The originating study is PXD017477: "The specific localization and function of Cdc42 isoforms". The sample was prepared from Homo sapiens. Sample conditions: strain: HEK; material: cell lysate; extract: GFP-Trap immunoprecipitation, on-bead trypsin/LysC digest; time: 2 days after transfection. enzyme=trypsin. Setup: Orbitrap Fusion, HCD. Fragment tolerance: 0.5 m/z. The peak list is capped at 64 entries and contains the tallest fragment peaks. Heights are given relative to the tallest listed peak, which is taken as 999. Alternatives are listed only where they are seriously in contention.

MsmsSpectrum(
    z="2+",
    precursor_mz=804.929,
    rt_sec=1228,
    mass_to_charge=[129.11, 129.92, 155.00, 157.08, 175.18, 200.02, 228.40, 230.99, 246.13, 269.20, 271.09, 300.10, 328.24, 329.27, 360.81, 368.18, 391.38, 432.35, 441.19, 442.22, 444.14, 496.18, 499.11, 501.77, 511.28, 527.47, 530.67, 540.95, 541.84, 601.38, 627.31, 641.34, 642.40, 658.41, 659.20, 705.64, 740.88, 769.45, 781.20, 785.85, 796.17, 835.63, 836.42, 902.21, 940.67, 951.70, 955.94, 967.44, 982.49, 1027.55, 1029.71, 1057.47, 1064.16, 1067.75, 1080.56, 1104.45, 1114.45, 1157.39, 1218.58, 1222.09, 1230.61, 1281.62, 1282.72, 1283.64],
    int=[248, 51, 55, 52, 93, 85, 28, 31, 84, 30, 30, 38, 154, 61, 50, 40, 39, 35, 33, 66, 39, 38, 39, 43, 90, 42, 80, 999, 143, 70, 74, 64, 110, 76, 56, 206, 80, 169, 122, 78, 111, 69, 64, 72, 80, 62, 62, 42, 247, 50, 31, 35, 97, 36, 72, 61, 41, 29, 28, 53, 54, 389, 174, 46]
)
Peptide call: KAKPAMPQDSVPSPR
Conf.: almost certain
Mods: none; Calculated monoisotopic mass: 1607.8454 Da; Explained intensity: 32%; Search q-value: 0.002
Labelled peaks:
1281.62: y(12)
982.49: y(9)
705.64: y(13)^2
1282.72: y(12) isotope
328.24: b(3)
796.17: prec-H2O^2
642.40: y(6)
175.18: y(1)
200.02: b(2)
740.88: y(14)^2
627.31: b(6)
641.34: y(12)^2
157.08: y(1)-H2O
967.44: b(9)
496.18: b(5)